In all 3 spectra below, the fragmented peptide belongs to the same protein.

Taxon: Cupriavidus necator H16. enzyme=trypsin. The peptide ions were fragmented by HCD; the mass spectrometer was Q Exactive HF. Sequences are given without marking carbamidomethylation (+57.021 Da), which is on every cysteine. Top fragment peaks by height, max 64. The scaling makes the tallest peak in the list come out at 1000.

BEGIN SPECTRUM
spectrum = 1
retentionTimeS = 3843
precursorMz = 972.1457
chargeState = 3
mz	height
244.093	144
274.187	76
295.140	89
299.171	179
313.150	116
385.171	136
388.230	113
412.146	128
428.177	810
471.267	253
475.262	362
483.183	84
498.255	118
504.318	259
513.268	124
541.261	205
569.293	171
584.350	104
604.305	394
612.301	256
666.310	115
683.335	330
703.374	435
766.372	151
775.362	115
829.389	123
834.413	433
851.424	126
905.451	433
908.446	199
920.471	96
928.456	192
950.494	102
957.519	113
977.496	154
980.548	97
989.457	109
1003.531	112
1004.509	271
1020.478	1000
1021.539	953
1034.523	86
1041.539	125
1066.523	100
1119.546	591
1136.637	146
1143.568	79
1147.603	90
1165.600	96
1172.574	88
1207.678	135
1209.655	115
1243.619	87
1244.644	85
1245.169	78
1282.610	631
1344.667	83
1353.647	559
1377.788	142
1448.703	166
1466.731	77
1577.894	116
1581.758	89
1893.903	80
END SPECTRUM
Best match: SPAEIANPAGLPSQDIAYVDAMVESNVR
Estimated probability: 0.99
Labelled peaks:
y2 274.187
y3 388.230
y4 475.262
y5 604.305
y6 703.374
y7 834.413
y8 905.451
y9 1020.478
y10 1119.546
y11 1282.610
y12 1353.647
y13 1466.731
y14 1581.758
y17 1893.903
b4 385.171
b5 498.255
b6 569.293
b7 683.335
b9 851.424
b10 908.446
b11 1021.539
b15 1448.703
b7-NH3 666.310
b11-NH3 1004.509
int(QD) 244.093
int(PSQ-H2O) 295.140
int(IAN) 299.171
int(PSQ) 313.150
int(PSQD) 428.177
int(PSQDI) 541.261
int(PSQDIA) 612.301

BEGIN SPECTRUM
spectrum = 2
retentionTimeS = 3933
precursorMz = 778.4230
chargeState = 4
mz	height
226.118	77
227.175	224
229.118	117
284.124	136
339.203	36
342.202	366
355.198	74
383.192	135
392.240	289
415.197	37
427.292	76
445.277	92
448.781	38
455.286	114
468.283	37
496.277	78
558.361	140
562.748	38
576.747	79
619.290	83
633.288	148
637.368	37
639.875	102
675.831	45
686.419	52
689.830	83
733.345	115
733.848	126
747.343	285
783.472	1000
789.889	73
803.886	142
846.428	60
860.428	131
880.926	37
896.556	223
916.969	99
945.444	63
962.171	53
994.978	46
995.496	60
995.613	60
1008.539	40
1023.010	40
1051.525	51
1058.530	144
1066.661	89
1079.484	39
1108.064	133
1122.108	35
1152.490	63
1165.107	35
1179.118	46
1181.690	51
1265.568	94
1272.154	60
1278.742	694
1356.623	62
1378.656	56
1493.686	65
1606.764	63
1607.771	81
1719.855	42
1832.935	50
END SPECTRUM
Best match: LIDILWDVQHEYGHIPDAVLPQLGAGLK
Estimated probability: 0.99
Labelled peaks:
y5 445.277
y6 558.361
y7 686.419
y8 783.472
y8++ 392.240
y9 896.556
y9++ 448.781
y11 1066.661
y12 1181.690
y13 1278.742
y13++ 639.875
y22++ 1179.118
y23++ 1272.154
y26+++ 962.171
b2 227.175
b3 342.202
b4 455.286
b14 1719.855
b14++ 860.428
b15 1832.935
b15++ 916.969
b17++ 1023.010
b18++ 1058.530
b19++ 1108.064
a4 427.292
int(PQ) 226.118
int(ID) 229.118
int(PDA) 284.124
int(LPQ) 339.203
int(PDAV) 383.192
int(LWD) 415.197
int(PDAVL) 496.277

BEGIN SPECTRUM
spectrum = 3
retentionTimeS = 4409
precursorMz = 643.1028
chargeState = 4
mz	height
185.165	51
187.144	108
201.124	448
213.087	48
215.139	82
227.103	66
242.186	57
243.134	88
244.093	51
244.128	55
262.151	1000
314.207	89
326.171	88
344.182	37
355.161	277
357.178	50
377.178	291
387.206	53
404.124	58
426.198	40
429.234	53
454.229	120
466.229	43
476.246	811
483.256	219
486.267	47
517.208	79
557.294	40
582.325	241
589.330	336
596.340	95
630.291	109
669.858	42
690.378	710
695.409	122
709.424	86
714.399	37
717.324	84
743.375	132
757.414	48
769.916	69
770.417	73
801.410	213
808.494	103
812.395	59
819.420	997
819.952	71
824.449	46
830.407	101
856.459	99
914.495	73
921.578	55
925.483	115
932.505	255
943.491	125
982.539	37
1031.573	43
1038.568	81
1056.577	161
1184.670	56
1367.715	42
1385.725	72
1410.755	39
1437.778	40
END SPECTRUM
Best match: SLLDQCLLLKPEQVIETIVDSR
Estimated probability: 0.99
Labelled peaks:
y2 262.151
y3 377.178
y4 476.246
y5 589.330
y6 690.378
y7 819.420
y8 932.505
y9 1031.573
y12 1385.725
y13++ 757.414
y18+++ 714.399
b2 201.124
b3 314.207
b4 429.234
b5 557.294
b6 717.324
b7 830.407
b8 943.491
b9 1056.577
b10 1184.670
b12 1410.755
b13++ 769.916
y7-H2O 801.410
y8-H2O 914.495
y12-H2O 1367.715
b7-H2O 812.395
b8-H2O 925.483
b9-H2O 1038.568
int(TI-CO) 187.144
int(TI) 215.139
int(PE) 227.103
int(LK) 242.186
int(IE) 243.134
int(DQ) 244.093
int(IET-H2O) 326.171
int(IET) 344.182
int(PEQ) 355.161
int(LDQ) 357.178
int(CLL) 387.206
int(DQC) 404.124
int(PEQV) 454.229
int(KPEQ) 483.256
int(LDQC) 517.208
b13++ 13C 770.417

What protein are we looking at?
NAD-reducing hydrogenase HoxS subunit alpha (hoxF, P22317).

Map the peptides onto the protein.
LIDILWDVQHEYGHIPDAVLPQLGAGLK (19-46), SPAEIANPAGLPSQDIAYVDAMVESNVR (153-180), SLLDQCLLLKPEQVIETIVDSR (195-216).

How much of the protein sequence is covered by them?
78/602 residues (13%).